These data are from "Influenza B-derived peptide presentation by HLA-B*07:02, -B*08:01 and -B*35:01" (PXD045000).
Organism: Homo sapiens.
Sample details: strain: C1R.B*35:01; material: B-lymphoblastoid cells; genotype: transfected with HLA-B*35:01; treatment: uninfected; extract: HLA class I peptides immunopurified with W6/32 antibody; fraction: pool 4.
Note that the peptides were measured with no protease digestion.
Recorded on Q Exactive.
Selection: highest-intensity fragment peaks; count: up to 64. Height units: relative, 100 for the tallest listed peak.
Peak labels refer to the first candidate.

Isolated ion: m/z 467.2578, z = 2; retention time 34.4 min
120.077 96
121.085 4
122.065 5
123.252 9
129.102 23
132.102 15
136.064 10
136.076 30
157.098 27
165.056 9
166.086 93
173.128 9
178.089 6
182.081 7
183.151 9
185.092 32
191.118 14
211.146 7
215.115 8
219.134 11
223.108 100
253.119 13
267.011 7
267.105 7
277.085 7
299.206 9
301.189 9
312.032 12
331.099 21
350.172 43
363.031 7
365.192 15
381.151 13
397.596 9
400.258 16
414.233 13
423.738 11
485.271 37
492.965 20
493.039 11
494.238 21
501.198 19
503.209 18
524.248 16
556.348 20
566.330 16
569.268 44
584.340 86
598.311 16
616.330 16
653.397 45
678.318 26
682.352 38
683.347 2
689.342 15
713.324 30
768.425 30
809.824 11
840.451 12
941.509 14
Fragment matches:
166.09,y1+
253.12,y2+
350.17,y3+
423.74,y8++
185.09,b2+
414.23,b4+
485.27,b5+
584.34,b6+
768.43,b8+
566.33,b6-H2O+
157.10,a2+
556.35,a6+
299.21,int KAV
301.19,int TKA
400.26,int TKAV
First choice: SPTKAVPSF, 0.99
Formula: C43H68N10O13
Theoretical neutral mass: 932.4967 Da
Matched intensity: 35%
Backbone bonds with an ion: 7 of 8
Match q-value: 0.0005
From protein: Serine/threonine-protein kinase ULK1 (ULK1, O75385)
Position in protein: 623-631
Species: Homo sapiens
Neutral mass: 932.501 Da
Order not fixed by the main ion series: T3-K4